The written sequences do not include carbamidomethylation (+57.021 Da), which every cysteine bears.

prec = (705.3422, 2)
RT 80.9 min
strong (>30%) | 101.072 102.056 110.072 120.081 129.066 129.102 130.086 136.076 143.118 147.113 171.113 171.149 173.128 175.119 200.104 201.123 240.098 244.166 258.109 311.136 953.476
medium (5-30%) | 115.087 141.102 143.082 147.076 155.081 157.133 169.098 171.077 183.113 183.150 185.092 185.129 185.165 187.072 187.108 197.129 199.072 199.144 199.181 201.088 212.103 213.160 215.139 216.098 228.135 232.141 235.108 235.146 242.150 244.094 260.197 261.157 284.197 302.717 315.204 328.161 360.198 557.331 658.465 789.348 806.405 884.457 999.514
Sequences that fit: {"EQAQFGEASFAPK": 0.99}
Modified residues: none | Formula: C63H92N16O21 | Calculated mass: 1408.6623 Da | Bond coverage: 6 of 12 | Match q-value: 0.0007 | From protein: Arrestin domain-containing protein 17 (arrd-17, O45782) | Residues: 408-420 | Organism: Caenorhabditis elegans
Fragment matches:
- Imm-Q, 101.072
- a1, 102.056
- Imm-F, 120.081
- y1-18, 129.102
- y1-17, 130.086
- y1, 147.113
- b2-18, 240.098
- y2, 244.166
- b2, 258.109
- b3-18, 311.136
- y3, 315.204
- int(QAQ), 328.161
- y8, 806.405
- y9, 953.476

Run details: The study's record names Caenorhabditis elegans and Homo sapiens. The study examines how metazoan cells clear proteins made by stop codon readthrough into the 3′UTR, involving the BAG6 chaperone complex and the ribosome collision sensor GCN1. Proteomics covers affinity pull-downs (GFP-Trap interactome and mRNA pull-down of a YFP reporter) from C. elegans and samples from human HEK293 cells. Digestion enzyme: trypsin. Mass spectrometer: Q Exactive HF. Fragmentation method: HCD.